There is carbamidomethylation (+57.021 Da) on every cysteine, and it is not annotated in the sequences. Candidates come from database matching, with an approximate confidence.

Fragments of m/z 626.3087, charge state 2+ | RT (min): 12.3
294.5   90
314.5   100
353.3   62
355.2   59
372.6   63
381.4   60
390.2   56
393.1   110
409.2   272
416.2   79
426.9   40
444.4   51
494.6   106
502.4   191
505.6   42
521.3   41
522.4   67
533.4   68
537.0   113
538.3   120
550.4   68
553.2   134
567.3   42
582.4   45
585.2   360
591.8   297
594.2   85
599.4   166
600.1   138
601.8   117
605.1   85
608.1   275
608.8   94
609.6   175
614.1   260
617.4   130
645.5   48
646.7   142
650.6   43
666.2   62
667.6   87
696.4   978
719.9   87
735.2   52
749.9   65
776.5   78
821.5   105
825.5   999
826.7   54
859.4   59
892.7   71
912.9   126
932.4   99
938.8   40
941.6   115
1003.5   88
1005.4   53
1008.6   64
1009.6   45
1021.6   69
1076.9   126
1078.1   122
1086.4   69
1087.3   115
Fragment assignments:
ion	m/z
y2	294.5
y3	393.1
y4	522.4
y5	609.6
y6	696.4
y7	825.5
y8	938.8
b3	314.5
b8	859.4
b4-H2O	409.2
b5-H2O	538.3
p-H2O^2	617.4
y7+i	826.7
Matches: {"EIALESSEVM[+15.9949]K": "confident"}
Mods: oxidation on M10
Formula: C52H90N12O21S
Calculated mass: 1250.6064 Da
Mass error: -2.9 ppm
Explained intensity: 38%
Measured neutral mass: 1250.603 Da
Order taken from the database: E1-A3, M10-K11

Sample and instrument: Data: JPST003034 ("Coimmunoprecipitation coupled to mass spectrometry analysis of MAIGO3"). Sample source (organism): Arabidopsis thaliana. Digestion: trypsin. Note that the data were acquired on LTQ Orbitrap with CID fragmentation. Low-resolution MS/MS; allow 0.5 m/z on fragment masses.